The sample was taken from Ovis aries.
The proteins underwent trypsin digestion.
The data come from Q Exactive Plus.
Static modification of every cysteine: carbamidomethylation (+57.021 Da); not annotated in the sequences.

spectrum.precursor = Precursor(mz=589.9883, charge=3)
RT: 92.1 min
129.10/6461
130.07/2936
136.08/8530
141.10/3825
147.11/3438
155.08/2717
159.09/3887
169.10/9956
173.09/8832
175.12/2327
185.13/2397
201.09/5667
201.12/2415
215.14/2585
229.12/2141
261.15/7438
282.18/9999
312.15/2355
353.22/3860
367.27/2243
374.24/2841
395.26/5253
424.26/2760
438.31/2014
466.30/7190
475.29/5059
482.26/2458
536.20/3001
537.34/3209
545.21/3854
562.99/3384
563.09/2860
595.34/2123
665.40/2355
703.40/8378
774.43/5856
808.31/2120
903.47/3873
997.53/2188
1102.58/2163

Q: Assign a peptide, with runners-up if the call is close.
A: {"AEPALLAAQEALDTLNK": "99%"}

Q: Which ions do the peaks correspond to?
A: 129.10 y1-H2O+, 147.11 y1+, 173.09 a2+, 201.09 b2+, 261.15 y2+, 282.18 internal-PAL, 374.24 y3+, 395.26 internal-PALL, 466.30 internal-PALLA, 475.29 y4+, 482.26 b5+, 537.34 internal-PALLAA, 595.34 b6+, 703.40 y6+, 774.43 y7+, 903.47 y8+, 1102.58 y10+

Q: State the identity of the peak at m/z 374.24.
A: mz=374.24; ion=y3+; description=the last 3 residues (LNK), charge 1+

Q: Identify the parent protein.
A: Dynein axonemal heavy chain 17 (DNAH17, A0AC11BM36), residues 3130 to 3146; the same sequence is also encoded elsewhere (other genes: 1).

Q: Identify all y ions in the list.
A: y1, y2, y3, y4, y6, y7, y8 and y10.